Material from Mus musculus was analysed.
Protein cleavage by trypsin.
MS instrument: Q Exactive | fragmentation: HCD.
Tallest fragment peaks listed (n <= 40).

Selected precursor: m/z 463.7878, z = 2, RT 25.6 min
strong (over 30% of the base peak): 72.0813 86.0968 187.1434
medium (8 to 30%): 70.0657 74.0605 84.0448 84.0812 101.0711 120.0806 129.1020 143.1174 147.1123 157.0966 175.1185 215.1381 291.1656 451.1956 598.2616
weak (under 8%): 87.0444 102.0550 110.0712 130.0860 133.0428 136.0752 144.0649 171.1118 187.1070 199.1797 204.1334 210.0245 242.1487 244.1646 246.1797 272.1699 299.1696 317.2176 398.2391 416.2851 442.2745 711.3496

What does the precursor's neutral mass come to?
With 1.00728 as the proton mass, (m/z − 1.00728) × 2 = 925.561 Da.

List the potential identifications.
VGSKIPTPK [0.95]

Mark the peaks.
y1 (147.1123), y2 (244.1646), y4 (442.2745), b2 (157.0966), y1-NH3 (130.0860), a2 (129.1020), imm. P (70.0657), imm. V (72.0813), imm. T (74.0605), imm. K-NH3 (84.0812), imm. L/I (86.0968)
Probable second peptide in the scan: TLIFC(cam)SGK (2+, m/z 463.24): y2 (204.1334), b2 (215.1381), y3 (291.1656), y4 (451.1956), y5 (598.2616), y6 (711.3496)